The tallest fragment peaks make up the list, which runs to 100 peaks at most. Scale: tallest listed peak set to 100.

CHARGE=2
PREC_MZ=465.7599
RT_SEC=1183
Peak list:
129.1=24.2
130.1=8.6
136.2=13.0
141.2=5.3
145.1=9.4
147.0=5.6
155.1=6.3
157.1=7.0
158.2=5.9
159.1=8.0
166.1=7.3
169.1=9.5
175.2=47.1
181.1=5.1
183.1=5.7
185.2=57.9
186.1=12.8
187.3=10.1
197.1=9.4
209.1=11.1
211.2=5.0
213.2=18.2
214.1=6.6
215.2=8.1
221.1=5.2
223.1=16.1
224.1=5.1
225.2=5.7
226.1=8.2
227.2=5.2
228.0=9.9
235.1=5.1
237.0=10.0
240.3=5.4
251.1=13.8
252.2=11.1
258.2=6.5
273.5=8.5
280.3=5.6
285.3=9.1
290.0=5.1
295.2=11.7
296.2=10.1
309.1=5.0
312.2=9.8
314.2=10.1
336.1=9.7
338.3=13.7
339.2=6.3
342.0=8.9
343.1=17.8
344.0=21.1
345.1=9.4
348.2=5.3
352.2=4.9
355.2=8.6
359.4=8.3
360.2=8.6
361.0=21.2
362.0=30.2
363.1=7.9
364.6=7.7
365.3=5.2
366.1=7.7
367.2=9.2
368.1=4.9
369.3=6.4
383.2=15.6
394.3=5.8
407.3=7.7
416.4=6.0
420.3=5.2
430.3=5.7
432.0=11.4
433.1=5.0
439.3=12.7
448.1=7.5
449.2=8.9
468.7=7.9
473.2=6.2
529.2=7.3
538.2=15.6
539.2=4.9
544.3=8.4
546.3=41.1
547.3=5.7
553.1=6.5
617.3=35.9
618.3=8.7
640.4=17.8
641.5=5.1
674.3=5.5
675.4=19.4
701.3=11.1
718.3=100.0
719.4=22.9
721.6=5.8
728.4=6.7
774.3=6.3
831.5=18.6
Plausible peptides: {"VLTAYAHR": "99%"}
Modifications: none; Taxon: Homo sapiens; Precursor neutral mass: 929.505 Da; Order not shown by the fragments: none
Labelled peaks: 136.2 Y immonium, 157.1 y1-18, 175.2 y1, 185.2 a2, 213.2 b2, 295.2 y2-17, 312.2 y2, 314.2 b3, 365.3 y3-18, 367.2 b4-18, 383.2 y3, 529.2 y4-17, 546.3 y4, 547.3 y4 M+1, 617.3 y5, 618.3 y5 M+1, 718.3 y6, 719.4 y6 M+1, 831.5 y7

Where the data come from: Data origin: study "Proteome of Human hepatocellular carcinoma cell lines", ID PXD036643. Sample from Homo sapiens. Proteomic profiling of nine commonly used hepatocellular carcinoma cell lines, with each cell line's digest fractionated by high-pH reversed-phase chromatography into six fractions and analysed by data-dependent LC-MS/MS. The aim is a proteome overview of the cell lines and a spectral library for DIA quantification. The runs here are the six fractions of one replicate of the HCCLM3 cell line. The sample: run type: fraction series; strain: HCCLM3; material: cultured cells; health: hepatocellular carcinoma; medium: DMEM with 10% fetal bovine serum; extract: whole-cell lysate tryptic peptides, high-pH reversed-phase fractionated; fraction: 4. Protein digestion was performed with trypsin. Acquisition details: instrument Q Exactive HF, fragmentation HCD. Expect fragment mass errors of up to 0.5 m/z.